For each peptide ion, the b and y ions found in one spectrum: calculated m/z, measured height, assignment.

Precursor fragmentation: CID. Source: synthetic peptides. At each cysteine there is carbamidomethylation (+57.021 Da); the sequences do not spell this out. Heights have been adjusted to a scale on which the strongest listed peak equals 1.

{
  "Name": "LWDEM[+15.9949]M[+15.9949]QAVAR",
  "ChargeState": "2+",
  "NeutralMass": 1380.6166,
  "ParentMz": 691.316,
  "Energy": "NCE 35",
  "ions": [[246.1561, 0.22, "y2"], [300.1707, 0.22, "b2"], [345.2245, 0.16, "y3"], [346.1814, 0.02, "y6++"], [415.1976, 0.11, "b3"], [416.2616, 0.18, "y4"], [419.6991, 0.02, "y7++"], [484.2204, 0.01, "y8++"], [541.7339, 0.12, "y9++"], [544.2402, 0.16, "b4"], [544.3202, 0.16, "y5"], [634.7736, 0.25, "y10++"], [838.3110, 0.20, "b6"], [838.3910, 0.20, "y7"], [966.3696, 0.06, "b7"], [967.4336, 0.23, "y8"], [1037.4067, 0.10, "b8"], [1082.4604, 1.00, "y9"], [1136.4751, 0.26, "b9"], [1207.5122, 0.12, "b10"], [1268.5398, 0.01, "y10"]]
}

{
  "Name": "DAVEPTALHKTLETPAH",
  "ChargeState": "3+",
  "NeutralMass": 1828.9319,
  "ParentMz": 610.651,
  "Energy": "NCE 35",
  "ions": [[187.0713, 0.06, "b2"], [213.1108, 0.01, "y4++"], [227.1139, 0.01, "y2"], [277.6321, 0.01, "y5++"], [286.1397, 0.12, "b3"], [324.1666, 0.03, "y3"], [334.1741, 0.01, "y6++"], [415.1823, 0.10, "b4"], [425.2143, 0.04, "y4"], [448.7455, 0.02, "y8++"], [467.7351, 0.01, "b9++"], [512.2351, 0.01, "b5"], [517.2749, 0.04, "y9++"], [531.7825, 0.01, "b10++"], [554.2569, 0.05, "y5"], [573.8170, 0.04, "y10++"], [582.3064, 0.05, "b11++"], [609.3355, 0.01, "y11++"], [613.2828, 0.01, "b6"], [638.8484, 0.02, "b12++"], [659.8593, 0.03, "y12++"], [667.3409, 0.02, "y6"], [684.3199, 0.01, "b7"], [703.3698, 0.02, "b13++"], [708.3857, 1.00, "y13++"], [753.8936, 0.01, "b14++"], [768.3887, 0.05, "y7"], [772.9070, 0.79, "y14++"], [797.4039, 0.01, "b8"], [802.4199, 0.03, "b15++"], [822.4412, 0.40, "y15++"], [837.9385, 0.04, "b16++"], [896.4836, 0.01, "y8"], [934.4629, 0.01, "b9"], [1033.5425, 0.01, "y9"], [1062.5579, 0.01, "b10"], [1146.6266, 0.01, "y10"], [1163.6055, 0.01, "b11"], [1217.6637, 0.01, "y11"], [1318.7114, 0.01, "y12"], [1506.7799, 0.01, "b14"]]
}

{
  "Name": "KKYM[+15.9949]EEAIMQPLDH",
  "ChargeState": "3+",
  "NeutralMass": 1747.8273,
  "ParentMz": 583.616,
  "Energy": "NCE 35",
  "ions": [[241.1239, 0.05, "y4++"], [257.1972, 0.01, "b2"], [271.1037, 0.08, "y2"], [284.1516, 0.01, "b4++"], [305.1532, 0.02, "y5++"], [370.6734, 0.12, "y6++"], [384.1878, 0.07, "y3"], [413.1942, 0.09, "b6++"], [420.2605, 0.02, "b3"], [427.2155, 0.08, "y7++"], [448.7128, 0.19, "b7++"], [462.7340, 0.05, "y8++"], [481.2405, 1.00, "y4"], [505.2548, 0.77, "b8++"], [527.2553, 0.09, "y9++"], [567.2960, 0.12, "b4"], [570.7750, 0.54, "b9++"], [609.2991, 0.15, "y5"], [634.8043, 0.78, "b10++"], [665.2943, 0.03, "y11++"], [683.3307, 0.03, "b11++"], [696.3385, 0.06, "b5"], [739.8727, 0.06, "b12++"], [740.3396, 0.71, "y6"], [797.3862, 0.27, "b13++"], [810.8735, 0.28, "y13++"], [825.3811, 0.09, "b6"], [853.4236, 0.14, "y7"], [896.4182, 0.15, "b7"], [924.4608, 0.14, "y8"], [1009.5023, 0.18, "b8"], [1053.5034, 0.02, "y9"], [1140.5427, 0.04, "b9"], [1182.5459, 0.01, "y10"], [1268.6013, 0.02, "b10"]]
}

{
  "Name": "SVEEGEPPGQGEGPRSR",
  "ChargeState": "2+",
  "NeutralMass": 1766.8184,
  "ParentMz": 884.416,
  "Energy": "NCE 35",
  "ions": [[262.1510, 0.01, "y2"], [316.1503, 0.01, "b3"], [418.2521, 0.01, "y3"], [443.7281, 0.01, "y8++"], [445.1929, 0.01, "b4"], [472.2389, 0.04, "y9++"], [502.2144, 0.01, "b5"], [515.3049, 0.01, "y4"], [520.7653, 0.06, "y10++"], [569.2916, 1.00, "y11++"], [572.3263, 0.14, "y5"], [631.2570, 0.01, "b6"], [633.8129, 0.01, "y12++"], [662.3237, 0.26, "y13++"], [701.3689, 0.01, "y6"], [726.8449, 0.18, "y14++"], [728.3098, 0.01, "b7"], [753.8446, 0.01, "b15++"], [758.3904, 0.02, "y7"], [791.3662, 0.02, "y15++"], [797.3606, 0.01, "b16++"], [825.3625, 0.01, "b8"], [840.9005, 0.01, "y16++"], [886.4490, 0.01, "y8"], [943.4704, 0.01, "y9"], [1010.4425, 0.02, "b10"], [1040.5232, 0.02, "y10"], [1067.4640, 0.01, "b11"], [1137.5759, 0.08, "y11"], [1196.5066, 0.05, "b12"], [1253.5281, 0.01, "b13"], [1323.6400, 0.01, "y13"], [1350.5808, 0.01, "b14"], [1452.6826, 0.01, "y14"], [1506.6819, 0.02, "b15"], [1581.7252, 0.01, "y15"], [1593.7140, 0.02, "b16"]]
}

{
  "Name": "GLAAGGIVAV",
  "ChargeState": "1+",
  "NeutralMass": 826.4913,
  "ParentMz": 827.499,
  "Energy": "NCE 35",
  "ions": [[242.1499, 0.01, "b3"], [288.1918, 0.01, "y3"], [313.1870, 0.01, "b4"], [370.2085, 0.03, "b5"], [401.2758, 0.01, "y4"], [427.2299, 0.04, "b6"], [458.2973, 0.01, "y5"], [515.3188, 0.03, "y6"], [540.3140, 0.31, "b7"], [586.3559, 0.06, "y7"], [639.3824, 0.86, "b8"], [657.3930, 0.05, "y8"], [710.4196, 1.00, "b9"], [770.4771, 0.01, "y9"]]
}

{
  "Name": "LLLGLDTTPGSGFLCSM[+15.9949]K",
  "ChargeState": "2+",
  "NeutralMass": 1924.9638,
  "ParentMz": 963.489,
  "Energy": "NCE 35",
  "ions": [[294.1482, 0.01, "y2"], [340.2595, 0.01, "b3"], [381.1802, 0.03, "y3"], [397.2809, 0.02, "b4"], [501.7228, 0.01, "y9++"], [510.3650, 0.02, "b5"], [541.2109, 0.06, "y4"], [625.3920, 0.04, "b6"], [651.2969, 0.02, "y12++"], [654.2949, 0.04, "y5"], [708.8103, 0.01, "y13++"], [726.4396, 0.04, "b7"], [765.3524, 0.04, "y14++"], [793.8631, 0.09, "y15++"], [801.3633, 0.03, "y6"], [827.4873, 0.21, "b8"], [850.4052, 0.21, "y16++"], [858.3848, 0.06, "y7"], [906.9471, 0.08, "y17++"], [924.5400, 0.04, "b9"], [945.4169, 0.32, "y8"], [981.5615, 0.01, "b10"], [1002.4383, 0.04, "y9"], [1068.5935, 0.03, "b11"], [1099.4911, 1.00, "y10"], [1125.6150, 0.01, "b12"], [1200.5387, 0.16, "y11"], [1272.6835, 0.02, "b13"], [1301.5864, 0.15, "y12"], [1385.7675, 0.05, "b14"], [1416.6134, 0.16, "y13"], [1529.6974, 0.03, "y14"], [1545.7981, 0.03, "b15"], [1586.7189, 0.04, "y15"], [1632.8302, 0.01, "b16"], [1699.8030, 0.01, "y16"], [1779.8656, 0.04, "b17"]]
}